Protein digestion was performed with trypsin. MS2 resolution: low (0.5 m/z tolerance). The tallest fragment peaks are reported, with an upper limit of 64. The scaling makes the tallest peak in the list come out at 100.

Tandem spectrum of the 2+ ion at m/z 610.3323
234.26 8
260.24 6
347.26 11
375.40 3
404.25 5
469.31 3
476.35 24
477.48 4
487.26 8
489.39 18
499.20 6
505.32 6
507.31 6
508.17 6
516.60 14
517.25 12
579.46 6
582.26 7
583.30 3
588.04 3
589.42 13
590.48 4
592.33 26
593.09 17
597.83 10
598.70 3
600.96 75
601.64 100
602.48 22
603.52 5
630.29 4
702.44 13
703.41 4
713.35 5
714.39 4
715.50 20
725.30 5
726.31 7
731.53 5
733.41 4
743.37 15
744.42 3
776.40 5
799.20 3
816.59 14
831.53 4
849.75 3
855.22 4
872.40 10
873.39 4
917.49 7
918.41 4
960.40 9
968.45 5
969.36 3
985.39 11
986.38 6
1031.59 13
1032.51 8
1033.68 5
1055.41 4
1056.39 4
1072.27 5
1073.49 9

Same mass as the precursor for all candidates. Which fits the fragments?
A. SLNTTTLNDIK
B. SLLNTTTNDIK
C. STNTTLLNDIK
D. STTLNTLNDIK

C fits best. Matched b and y ions: 9 for A, 8 for B, 14 for C and 11 for D.

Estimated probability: 0.99
Annotation:
y2 260.24
y3 375.40
b4 404.25
b5-H2O 487.26
y4 489.39
b5 505.32
y9^2 516.60
precursor-H2O^2 601.64
b7-H2O 713.35
y6 715.50
b7 731.53
y7 816.59
y8 917.49
y8 isotope 918.41
b9 960.40
y9 1031.59
y9 isotope 1032.51
b10 1073.49